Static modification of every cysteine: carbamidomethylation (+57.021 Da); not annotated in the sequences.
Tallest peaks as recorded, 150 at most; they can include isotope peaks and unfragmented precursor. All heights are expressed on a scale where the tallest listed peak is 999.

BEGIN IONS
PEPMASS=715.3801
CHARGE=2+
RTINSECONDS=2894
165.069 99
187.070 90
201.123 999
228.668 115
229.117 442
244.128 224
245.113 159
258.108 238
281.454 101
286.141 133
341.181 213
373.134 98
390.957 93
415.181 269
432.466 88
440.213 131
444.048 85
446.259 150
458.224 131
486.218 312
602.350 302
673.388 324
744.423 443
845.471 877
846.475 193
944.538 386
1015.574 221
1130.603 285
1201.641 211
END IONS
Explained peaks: 446.26 [y4], 602.35 [y6], 673.39 [y7], 744.42 [y8], 845.47 [y9], 944.54 [y10], 1015.57 [y11], 1130.60 [y12], 1201.64 [y13], 229.12 [b2], 415.18 [b4], 486.22 [b5], 201.12 [a2], 458.22 [a5], 187.07 [int(AD)], 244.13 [int(TAA)], 258.11 [int(ADA)], 286.14 [int(DAV)], 846.48 [y9 isotope]
Leading candidate: DIADAVTAAGVEVAK
ID confidence: 0.90
Alternative assignments: nothing close
Precursor error: -0.3 ppm | Explained intensity: 84% | Cleavages seen: 9 of 14 | Measured neutral mass: 1428.746 Da | Order taken from the database: D1-I2, G10-V11, E12-K15

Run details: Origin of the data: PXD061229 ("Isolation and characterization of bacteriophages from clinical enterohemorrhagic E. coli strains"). Recorded for this sample: organism: Escherichia phage; strain: phi419; material: CsCl-purified phage particles; shiga toxin gene: stx2a present. Proteolysis: trypsin. Instrument: Orbitrap Fusion Lumos, HCD.